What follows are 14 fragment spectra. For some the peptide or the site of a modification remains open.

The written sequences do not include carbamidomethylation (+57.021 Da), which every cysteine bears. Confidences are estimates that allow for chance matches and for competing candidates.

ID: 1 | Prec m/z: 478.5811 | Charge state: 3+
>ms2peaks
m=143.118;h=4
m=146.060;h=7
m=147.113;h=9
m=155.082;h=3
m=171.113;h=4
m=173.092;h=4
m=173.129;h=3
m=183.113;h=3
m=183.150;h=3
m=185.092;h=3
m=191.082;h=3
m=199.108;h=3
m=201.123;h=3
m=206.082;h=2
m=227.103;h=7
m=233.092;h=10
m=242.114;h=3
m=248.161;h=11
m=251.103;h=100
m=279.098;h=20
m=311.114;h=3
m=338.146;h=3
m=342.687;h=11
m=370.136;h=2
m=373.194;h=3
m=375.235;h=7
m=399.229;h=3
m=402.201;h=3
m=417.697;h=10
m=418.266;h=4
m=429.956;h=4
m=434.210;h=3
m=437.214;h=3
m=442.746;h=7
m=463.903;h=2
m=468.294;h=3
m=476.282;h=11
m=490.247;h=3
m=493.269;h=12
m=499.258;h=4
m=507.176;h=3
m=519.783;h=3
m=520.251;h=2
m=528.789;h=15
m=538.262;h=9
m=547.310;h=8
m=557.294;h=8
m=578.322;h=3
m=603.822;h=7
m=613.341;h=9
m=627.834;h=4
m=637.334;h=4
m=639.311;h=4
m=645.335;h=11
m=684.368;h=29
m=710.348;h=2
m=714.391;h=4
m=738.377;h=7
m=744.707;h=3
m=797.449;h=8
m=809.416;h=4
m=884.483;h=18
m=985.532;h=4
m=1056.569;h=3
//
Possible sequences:
1) DYVATSIHEAVTK: 0.99
Error: +1.2 ppm
Backbone bonds with an ion: 10 of 12
Measured neutral mass: 1432.721 Da
Interpreted peaks:
143.118	int. VA-28
147.113	y1
155.082	int. AT-18
171.113	int. VA
173.092	int. AT
201.123	y4-17^2
248.161	y2
251.103	a2
279.098	b2
338.146	int. HEA
342.687	y6^2
399.229	y7^2
418.266	y4
437.214	int. HEAV
442.746	y8^2
493.269	y9^2
519.783	y10-18^2
528.789	y10^2
547.310	y5
578.322	y11^2
684.368	y6
797.449	y7
884.483	y8
985.532	y9
1056.569	y10

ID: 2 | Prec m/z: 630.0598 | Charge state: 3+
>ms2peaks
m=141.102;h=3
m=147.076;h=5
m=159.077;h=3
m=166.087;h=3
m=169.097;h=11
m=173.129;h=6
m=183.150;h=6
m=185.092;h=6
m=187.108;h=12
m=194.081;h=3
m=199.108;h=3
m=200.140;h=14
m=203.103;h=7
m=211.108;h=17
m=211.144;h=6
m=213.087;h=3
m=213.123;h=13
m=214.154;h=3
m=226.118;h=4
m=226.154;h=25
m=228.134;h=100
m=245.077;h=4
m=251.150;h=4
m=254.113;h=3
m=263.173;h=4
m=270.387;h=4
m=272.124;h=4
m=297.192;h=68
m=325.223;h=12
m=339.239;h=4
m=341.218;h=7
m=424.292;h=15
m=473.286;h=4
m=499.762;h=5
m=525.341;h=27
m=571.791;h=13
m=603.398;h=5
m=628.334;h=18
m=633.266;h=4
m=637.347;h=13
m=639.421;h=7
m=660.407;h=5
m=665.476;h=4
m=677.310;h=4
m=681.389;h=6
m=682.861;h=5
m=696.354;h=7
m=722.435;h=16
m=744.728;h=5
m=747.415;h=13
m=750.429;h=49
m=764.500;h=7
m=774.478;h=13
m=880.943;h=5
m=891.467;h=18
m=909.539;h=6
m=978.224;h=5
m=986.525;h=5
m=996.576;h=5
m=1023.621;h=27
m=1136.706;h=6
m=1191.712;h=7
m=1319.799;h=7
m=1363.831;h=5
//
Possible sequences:
1) VQIPKVVKSPSSLPAKPL: 0.90
Error: +1.0 ppm
Backbone bonds with an ion: 6 of 17
Measured neutral mass: 1887.158 Da
Interpreted peaks:
200.140	a2
211.108	b2-17
211.144	y2-18
228.134	b2
254.113	int. SPS-18
263.173	y5^2
272.124	int. SPS
297.192	int. PAK
325.223	int. PKV
339.239	y3-18
341.218	b3
424.292	int. PKVV
525.341	y5
639.421	int. PKVVKS
722.435	b14-17^2
764.500	b7
774.478	y15^2
909.539	y9
996.576	y10
1363.831	b13

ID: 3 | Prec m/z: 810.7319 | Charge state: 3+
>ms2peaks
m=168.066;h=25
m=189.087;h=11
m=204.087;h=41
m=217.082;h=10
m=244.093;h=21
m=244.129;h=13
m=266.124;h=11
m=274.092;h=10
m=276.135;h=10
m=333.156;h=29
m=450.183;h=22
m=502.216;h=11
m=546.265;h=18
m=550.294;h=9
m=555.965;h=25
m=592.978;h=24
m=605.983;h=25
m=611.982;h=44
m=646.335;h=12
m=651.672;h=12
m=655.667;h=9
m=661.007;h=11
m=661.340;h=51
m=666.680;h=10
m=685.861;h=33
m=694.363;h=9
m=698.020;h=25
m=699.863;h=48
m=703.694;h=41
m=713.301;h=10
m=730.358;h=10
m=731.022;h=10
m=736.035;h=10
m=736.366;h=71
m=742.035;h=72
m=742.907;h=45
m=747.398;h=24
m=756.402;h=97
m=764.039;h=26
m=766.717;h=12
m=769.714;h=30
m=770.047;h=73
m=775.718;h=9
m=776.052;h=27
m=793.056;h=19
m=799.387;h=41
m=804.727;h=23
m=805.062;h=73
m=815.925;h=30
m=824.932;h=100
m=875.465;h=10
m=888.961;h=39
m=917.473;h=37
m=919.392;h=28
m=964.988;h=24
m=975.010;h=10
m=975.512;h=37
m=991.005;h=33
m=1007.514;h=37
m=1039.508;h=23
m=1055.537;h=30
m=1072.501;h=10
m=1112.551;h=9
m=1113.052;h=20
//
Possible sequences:
1) EKEDRRYNPPIIHQGFQDTS: 0.90
Error: +0.6 ppm
Backbone bonds with an ion: 9 of 19
Measured neutral mass: 2429.174 Da
Interpreted peaks:
189.087	y2-18
333.156	int. QGF
450.183	y4
502.216	b4
546.265	b8^2
699.863	b11^2
747.398	b12-18^2
756.402	b12^2
804.727	precursor-18^3
805.062	precursor-17^3
815.925	b13-18^2
824.932	b13^2
888.961	b14^2
917.473	b15^2
919.392	y8
964.988	y16^2
991.005	b16^2
1112.551	b18^2
1113.052	b18^2 M+1

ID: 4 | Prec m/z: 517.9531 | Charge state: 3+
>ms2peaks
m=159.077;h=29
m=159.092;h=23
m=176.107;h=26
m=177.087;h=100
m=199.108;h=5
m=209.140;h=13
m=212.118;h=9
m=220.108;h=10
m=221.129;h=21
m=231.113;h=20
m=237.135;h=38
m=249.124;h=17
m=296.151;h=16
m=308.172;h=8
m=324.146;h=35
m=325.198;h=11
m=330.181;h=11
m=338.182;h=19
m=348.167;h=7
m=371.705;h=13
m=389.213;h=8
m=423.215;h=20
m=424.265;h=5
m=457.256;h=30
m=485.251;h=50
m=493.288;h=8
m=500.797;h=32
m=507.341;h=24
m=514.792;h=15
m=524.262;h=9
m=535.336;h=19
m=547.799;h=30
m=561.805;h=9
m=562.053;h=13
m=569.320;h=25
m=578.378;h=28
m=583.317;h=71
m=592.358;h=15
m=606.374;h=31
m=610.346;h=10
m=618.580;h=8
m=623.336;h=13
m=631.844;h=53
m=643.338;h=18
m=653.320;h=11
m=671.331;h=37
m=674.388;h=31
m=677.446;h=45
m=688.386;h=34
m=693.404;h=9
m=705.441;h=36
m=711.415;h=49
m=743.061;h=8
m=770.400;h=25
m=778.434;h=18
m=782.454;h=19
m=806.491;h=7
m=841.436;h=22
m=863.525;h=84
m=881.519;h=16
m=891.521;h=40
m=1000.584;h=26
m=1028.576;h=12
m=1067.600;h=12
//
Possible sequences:
1) FTVHWVAPRAPITG: 0.99
Error: +1.1 ppm
Backbone bonds with an ion: 9 of 13
Measured neutral mass: 1550.837 Da
Interpreted peaks:
159.077	y2-18
159.092	imm. W
177.087	y2
209.140	int. VH-28
221.129	a2
231.113	b2-18
237.135	int. VH
249.124	b2
296.151	int. HW-28
324.146	int. HW
325.198	int. APR
330.181	b3-18
338.182	int. TVH
423.215	int. VHW
424.265	int. VAPR
457.256	a4
485.251	b4
524.262	int. TVHW
535.336	int. PRAPI
547.799	b9^2
583.317	b10^2
623.336	b11-17^2
631.844	b11^2
643.338	a5
653.320	b5-18
671.331	b5
688.386	b12^2
693.404	y7-18
711.415	y7
770.400	b6
782.454	y8
841.436	b7
881.519	y9
1067.600	y10

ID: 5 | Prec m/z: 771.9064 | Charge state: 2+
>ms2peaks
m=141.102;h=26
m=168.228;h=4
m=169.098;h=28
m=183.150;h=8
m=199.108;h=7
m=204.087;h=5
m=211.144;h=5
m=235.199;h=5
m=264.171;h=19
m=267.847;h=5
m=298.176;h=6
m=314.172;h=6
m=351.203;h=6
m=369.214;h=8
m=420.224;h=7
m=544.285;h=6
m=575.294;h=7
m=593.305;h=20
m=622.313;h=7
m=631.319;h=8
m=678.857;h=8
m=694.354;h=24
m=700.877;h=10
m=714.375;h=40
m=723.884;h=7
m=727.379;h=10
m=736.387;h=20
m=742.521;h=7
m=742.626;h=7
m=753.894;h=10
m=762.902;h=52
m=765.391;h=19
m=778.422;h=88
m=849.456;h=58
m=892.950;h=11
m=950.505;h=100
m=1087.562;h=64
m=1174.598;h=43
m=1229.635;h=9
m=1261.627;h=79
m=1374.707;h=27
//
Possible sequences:
1) APISSHTAPRPNPTP: 0.99
Error: +2.1 ppm
Backbone bonds with an ion: 10 of 14
Measured neutral mass: 1541.798 Da
Interpreted peaks:
141.102	a2
169.098	b2
183.150	int. PI-28
199.108	y2-18
211.144	int. PI
264.171	b3-18
298.176	int. PIS
314.172	y3
351.203	b4-18
369.214	b4
544.285	y10^2
575.294	b6-18
593.305	b6
622.313	y12-18^2
631.319	y12^2
678.857	y13-18^2
694.354	b7
714.375	b14^2
727.379	y14-18^2
736.387	y14^2
762.902	precursor-18^2
765.391	b8
778.422	y7
849.456	y8
950.505	y9
1087.562	y10
1174.598	y11
1229.635	b12
1261.627	y12
1374.707	y13

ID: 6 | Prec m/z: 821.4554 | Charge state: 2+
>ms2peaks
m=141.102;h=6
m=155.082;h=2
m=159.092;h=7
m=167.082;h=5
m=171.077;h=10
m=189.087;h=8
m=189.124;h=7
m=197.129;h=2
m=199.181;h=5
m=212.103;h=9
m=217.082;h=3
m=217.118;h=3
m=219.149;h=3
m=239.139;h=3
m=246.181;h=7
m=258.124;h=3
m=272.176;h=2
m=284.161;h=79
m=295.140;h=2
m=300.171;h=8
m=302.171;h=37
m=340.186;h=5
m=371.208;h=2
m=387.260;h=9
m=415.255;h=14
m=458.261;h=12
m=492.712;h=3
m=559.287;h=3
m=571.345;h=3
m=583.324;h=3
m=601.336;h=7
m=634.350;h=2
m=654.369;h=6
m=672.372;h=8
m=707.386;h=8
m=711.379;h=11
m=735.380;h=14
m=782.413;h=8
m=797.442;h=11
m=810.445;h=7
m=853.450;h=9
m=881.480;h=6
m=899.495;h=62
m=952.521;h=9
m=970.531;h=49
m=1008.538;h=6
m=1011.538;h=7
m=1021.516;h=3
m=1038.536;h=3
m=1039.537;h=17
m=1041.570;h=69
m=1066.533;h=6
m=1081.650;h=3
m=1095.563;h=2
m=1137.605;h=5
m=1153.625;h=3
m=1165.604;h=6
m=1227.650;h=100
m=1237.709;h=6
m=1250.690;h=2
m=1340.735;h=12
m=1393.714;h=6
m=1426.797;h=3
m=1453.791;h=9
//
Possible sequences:
1) STLIWAAPRLQSEVA: 0.99
Error: +4.7 ppm
Backbone bonds with an ion: 8 of 14
Measured neutral mass: 1640.896 Da
Interpreted peaks:
159.092	imm. W
171.077	b2-18
189.087	b2
189.124	y2
217.082	int. SE
258.124	int. WA
272.176	int. IW-28
284.161	b3-18
300.171	int. IW
302.171	b3
371.208	int. IWA
387.260	a4
415.255	b4
583.324	b5-18
601.336	b5
672.372	b6
711.379	int. PRLQSE
881.480	y8-18
899.495	y8
952.521	y9-18
970.531	y9
1041.570	y10
1227.650	y11
1237.709	b11
1340.735	y12
1453.791	b13

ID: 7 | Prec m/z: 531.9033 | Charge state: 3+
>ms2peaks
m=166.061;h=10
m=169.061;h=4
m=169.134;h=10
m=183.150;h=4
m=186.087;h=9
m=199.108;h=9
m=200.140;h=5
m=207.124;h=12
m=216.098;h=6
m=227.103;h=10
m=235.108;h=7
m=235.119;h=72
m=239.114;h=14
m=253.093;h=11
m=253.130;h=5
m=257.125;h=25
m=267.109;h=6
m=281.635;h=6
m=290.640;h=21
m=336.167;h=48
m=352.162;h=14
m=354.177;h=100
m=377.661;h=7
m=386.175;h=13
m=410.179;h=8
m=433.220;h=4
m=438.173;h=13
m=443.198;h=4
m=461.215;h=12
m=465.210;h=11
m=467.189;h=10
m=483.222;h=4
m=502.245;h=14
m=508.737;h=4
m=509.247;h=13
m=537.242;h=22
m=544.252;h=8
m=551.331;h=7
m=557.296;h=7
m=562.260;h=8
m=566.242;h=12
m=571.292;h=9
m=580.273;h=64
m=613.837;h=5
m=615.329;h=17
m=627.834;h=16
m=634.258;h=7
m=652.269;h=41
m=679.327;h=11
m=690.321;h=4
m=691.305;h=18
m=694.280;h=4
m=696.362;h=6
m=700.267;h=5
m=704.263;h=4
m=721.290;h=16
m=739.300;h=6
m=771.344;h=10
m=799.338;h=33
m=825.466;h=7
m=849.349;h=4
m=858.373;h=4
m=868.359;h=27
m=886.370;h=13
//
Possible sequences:
1) GQDHVDFSQPEPHT: 0.99
Error: +1.6 ppm
Backbone bonds with an ion: 10 of 13
Measured neutral mass: 1592.688 Da
Interpreted peaks:
169.061	b2-17
186.087	b2
199.108	int. PE-28
207.124	int. PH-28
216.098	int. SQ
227.103	int. PE
235.108	int. FS
235.119	int. PH
239.114	y2-18
253.093	int. DH
257.125	y2
281.635	y5-18^2
290.640	y5^2
336.167	y3-18
352.162	int. DHV
354.177	y3
410.179	a4
438.173	b4
461.215	int. PEPH
465.210	y4-18
467.189	int. DHVD
483.222	y4
509.247	a5
537.242	b5
562.260	y5-18
580.273	y5
634.258	b6-18
652.269	b6
690.321	y6-18
691.305	y6-17
771.344	a7
799.338	b7
858.373	a8
868.359	b8-18
886.370	b8

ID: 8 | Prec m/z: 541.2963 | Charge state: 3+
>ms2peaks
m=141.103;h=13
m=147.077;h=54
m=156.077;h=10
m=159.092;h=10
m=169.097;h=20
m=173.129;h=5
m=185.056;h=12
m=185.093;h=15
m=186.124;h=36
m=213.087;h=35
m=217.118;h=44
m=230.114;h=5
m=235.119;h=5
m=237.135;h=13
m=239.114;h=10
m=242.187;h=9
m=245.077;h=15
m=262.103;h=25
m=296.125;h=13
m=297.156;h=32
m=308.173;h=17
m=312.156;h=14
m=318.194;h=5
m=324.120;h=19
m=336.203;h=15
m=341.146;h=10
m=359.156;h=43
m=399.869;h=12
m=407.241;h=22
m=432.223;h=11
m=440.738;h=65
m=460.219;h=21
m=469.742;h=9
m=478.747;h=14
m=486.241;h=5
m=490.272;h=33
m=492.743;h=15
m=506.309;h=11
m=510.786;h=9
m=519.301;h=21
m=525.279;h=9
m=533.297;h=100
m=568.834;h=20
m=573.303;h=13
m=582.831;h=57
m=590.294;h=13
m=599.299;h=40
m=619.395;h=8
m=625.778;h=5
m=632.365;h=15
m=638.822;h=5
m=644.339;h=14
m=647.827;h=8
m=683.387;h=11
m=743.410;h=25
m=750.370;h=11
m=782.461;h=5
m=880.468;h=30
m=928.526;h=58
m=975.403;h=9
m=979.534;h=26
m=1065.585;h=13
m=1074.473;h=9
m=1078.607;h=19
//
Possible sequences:
1) GKPAQYIAVHVVPDQ: 0.99
Error: +2.9 ppm
Backbone bonds with an ion: 7 of 14
Measured neutral mass: 1620.867 Da
Interpreted peaks:
147.077	y1
169.097	b2-17
186.124	b2
245.077	y2-17
262.103	y2
297.156	int. PAQ
308.173	int. AVH
312.156	int. VPD
336.203	b4-18
341.146	y3-18
359.156	y3
407.241	int. AVHV
460.219	int. PAQY
533.297	b10^2
573.303	int. PAQYI
582.831	b11^2
632.365	b12^2
644.339	int. PAQYIA
928.526	b9
1065.585	b10

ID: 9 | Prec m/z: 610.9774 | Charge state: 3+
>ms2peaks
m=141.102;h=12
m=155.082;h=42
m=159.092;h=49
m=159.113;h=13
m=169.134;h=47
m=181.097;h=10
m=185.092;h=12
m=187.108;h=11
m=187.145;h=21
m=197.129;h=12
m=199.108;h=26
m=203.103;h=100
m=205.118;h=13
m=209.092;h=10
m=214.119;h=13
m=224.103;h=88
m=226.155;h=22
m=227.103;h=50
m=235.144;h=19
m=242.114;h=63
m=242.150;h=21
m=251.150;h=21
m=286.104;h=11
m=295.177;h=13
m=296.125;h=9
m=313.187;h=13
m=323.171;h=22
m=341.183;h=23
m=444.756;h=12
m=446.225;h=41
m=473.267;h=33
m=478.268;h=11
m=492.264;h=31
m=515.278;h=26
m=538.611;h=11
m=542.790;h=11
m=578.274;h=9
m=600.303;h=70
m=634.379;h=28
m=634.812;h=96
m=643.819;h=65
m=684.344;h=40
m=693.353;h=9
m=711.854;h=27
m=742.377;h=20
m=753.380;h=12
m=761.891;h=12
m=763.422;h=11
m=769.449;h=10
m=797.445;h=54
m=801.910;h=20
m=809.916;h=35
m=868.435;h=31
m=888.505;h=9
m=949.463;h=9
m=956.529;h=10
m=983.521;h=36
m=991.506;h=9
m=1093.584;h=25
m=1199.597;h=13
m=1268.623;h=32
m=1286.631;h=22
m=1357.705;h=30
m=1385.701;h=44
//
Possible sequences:
1) IHRNIYWTDSVPGSVS: 0.99
Error: +2.4 ppm
Backbone bonds with an ion: 9 of 15
Measured neutral mass: 1829.910 Da
Interpreted peaks:
159.092	imm. W
187.108	y2-18
205.118	y2
224.103	int. PGS-18
242.114	int. PGS
251.150	b2
341.183	int. SVPG
446.225	y5
492.264	b7^2
542.790	b8^2
600.303	b9^2
634.379	b5
634.812	b10-18^2
643.819	b10^2
684.344	b11-18^2
693.353	b11^2
769.449	a6
797.445	b6
983.521	b7
1199.597	b9
1268.623	b10-18
1286.631	b10
1357.705	a11
1385.701	b11

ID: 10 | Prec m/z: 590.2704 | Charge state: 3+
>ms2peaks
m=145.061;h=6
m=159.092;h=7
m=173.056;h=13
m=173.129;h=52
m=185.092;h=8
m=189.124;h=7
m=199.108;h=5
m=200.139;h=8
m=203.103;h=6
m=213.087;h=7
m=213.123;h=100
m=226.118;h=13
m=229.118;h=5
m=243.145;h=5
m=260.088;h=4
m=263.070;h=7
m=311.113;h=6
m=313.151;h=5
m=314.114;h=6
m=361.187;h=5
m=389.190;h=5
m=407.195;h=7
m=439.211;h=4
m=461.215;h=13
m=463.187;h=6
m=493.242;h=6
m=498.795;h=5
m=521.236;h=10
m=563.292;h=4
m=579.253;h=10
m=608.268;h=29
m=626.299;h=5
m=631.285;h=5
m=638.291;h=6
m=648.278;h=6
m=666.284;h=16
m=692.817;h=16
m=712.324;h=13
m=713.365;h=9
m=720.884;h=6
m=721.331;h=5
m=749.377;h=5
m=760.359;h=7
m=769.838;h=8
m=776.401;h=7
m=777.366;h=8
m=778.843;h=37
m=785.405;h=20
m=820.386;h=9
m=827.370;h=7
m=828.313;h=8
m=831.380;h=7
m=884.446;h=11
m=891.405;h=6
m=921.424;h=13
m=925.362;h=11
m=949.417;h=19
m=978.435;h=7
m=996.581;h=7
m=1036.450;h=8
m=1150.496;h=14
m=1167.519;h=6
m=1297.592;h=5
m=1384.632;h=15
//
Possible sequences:
1) GDSYRSPWSNKYDPP: 0.99
Error: +2.3 ppm
Backbone bonds with an ion: 10 of 14
Measured neutral mass: 1767.789 Da
Interpreted peaks:
145.061	a2
159.092	imm. W
173.056	b2
185.092	int. SP
213.087	int. DP
213.123	y2
243.145	int. NK
260.088	b3
407.195	int. KYD
493.242	int. SNKY
521.236	int. NKYD
579.253	b5
631.285	b11-17^2
638.291	a6
648.278	b6-18
666.284	b6
712.324	b12-18^2
721.331	b12^2
769.838	b13-18^2
778.843	b13^2
820.386	y7
827.370	b14^2
921.424	a8
949.417	b8
1036.450	b9
1150.496	b10

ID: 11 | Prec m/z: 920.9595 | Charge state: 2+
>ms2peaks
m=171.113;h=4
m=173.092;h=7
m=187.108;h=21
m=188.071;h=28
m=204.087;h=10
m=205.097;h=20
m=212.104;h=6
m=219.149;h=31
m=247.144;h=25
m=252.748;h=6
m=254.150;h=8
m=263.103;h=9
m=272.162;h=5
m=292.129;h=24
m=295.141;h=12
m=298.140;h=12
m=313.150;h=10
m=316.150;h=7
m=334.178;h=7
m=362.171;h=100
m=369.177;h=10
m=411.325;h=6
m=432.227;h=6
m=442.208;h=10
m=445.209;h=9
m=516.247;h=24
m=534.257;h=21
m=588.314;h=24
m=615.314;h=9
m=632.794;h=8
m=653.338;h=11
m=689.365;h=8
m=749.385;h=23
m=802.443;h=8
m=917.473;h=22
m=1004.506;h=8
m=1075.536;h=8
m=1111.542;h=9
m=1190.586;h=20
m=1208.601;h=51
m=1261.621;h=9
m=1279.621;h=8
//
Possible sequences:
1) VFDVTAPNTFKTLDSW: 0.99
Error: +0.1 ppm
Backbone bonds with an ion: 8 of 15
Measured neutral mass: 1839.904 Da
Interpreted peaks:
173.092	int. TA
205.097	y1
212.104	int. PN
219.149	a2
247.144	b2
254.150	int. VTA-18
263.103	int. FD
272.162	int. VTA
292.129	y2
295.141	int. PNT-18
298.140	int. DVT-18
313.150	int. PNT
316.150	int. DVT
334.178	a3
362.171	b3
588.314	int. PNTFK
615.314	b6-18
689.365	int. PNTFKT
749.385	y6
1111.542	y9
1190.586	y10-18
1208.601	y10
1261.621	y11-18
1279.621	y11

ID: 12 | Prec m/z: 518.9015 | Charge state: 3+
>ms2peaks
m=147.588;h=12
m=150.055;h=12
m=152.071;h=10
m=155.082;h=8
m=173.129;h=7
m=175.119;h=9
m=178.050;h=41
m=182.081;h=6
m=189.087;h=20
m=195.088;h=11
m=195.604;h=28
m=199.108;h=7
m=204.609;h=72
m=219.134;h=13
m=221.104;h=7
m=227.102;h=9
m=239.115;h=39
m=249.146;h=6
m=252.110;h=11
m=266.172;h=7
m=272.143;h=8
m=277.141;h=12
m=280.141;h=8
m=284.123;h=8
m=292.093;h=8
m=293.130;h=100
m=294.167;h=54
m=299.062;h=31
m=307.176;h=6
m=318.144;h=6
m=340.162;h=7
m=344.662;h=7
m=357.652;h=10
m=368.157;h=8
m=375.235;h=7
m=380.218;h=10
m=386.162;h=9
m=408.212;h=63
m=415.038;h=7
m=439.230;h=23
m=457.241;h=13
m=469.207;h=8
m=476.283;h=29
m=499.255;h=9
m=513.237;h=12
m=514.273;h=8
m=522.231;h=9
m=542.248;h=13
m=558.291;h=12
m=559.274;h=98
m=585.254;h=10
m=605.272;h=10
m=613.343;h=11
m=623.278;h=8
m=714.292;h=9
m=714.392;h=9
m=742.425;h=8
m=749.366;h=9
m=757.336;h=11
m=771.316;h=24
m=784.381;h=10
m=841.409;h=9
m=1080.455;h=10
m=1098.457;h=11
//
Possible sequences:
1) NCPVENGAPGVSQEP: 0.60
Measured neutral mass: 1553.683 Da
Interpreted peaks:
227.102	y2-18
542.248	y5-17
559.274	y5
714.292	b6
771.316	b7
784.381	y8
841.409	y9

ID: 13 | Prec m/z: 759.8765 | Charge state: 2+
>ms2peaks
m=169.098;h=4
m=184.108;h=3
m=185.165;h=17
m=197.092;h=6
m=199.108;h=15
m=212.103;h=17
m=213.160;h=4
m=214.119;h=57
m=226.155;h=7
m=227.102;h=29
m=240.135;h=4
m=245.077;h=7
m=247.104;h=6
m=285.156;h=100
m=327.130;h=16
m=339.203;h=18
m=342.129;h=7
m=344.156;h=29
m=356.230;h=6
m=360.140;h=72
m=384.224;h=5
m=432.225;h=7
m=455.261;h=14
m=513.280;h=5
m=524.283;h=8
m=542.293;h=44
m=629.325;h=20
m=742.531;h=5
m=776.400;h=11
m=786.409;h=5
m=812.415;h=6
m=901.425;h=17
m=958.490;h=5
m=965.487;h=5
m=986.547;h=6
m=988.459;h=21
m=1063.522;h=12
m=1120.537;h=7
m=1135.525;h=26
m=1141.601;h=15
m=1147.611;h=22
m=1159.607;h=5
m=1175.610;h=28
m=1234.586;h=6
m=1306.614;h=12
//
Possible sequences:
1) VNAVFSPKAASSPED: 0.90
Error: +1.5 ppm
Backbone bonds with an ion: 6 of 14
Measured neutral mass: 1517.738 Da
Interpreted peaks:
197.092	b2-17
199.108	int. PE-28
214.119	b2
226.155	int. PK
227.102	int. PE
245.077	y2-18
285.156	b3
342.129	y3-18
356.230	a4
360.140	y3
384.224	b4
432.225	int. NAVF
455.261	int. PKAAS
513.280	b5-18
542.293	int. PKAASS
901.425	y9
988.459	y10
1135.525	y11
1141.601	b12-18
1159.607	b12
1234.586	y12

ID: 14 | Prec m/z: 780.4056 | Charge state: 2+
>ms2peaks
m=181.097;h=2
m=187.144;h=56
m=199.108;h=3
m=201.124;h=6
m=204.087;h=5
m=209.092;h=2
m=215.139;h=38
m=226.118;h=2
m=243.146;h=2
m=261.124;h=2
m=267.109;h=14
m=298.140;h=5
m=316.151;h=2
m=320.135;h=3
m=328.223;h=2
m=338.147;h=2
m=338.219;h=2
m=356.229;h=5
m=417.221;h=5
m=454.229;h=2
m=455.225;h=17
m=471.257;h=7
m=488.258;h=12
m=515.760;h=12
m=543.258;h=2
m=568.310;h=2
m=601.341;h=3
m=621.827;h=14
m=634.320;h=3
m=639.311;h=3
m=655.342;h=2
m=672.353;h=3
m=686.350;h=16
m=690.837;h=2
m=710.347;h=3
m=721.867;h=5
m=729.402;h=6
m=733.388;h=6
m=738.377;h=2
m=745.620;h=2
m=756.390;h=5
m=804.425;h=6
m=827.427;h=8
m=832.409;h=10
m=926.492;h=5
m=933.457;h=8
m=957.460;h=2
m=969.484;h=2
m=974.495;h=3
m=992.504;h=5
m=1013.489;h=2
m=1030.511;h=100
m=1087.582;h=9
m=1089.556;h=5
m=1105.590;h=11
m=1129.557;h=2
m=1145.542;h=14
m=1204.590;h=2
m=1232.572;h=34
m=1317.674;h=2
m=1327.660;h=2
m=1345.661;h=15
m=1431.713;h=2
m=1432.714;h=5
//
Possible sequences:
1) KNLDYVATSIHEAV: 0.99
Error: -1.6 ppm
Backbone bonds with an ion: 13 of 13
Measured neutral mass: 1558.797 Da
Interpreted peaks:
226.118	b2-17
243.146	b2
320.135	int. HEA-18
338.147	int. HEA
338.219	b3-18
356.229	b3
454.229	b4-17
455.225	y4
471.257	b4
568.310	y5
621.827	b11^2
634.320	b5
655.342	y6
686.350	b12^2
721.867	b13^2
733.388	b6
738.377	y7-18
756.390	y7
804.425	b7
827.427	y8
926.492	y9
974.495	b9-18
992.504	b9
1087.582	b10-18
1089.556	y10
1105.590	b10
1204.590	y11
1317.674	y12
1431.713	y13

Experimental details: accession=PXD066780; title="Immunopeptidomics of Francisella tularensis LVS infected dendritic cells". Enzyme: none (no digestion step). The mass spectrometer used for acquisition was Q Exactive.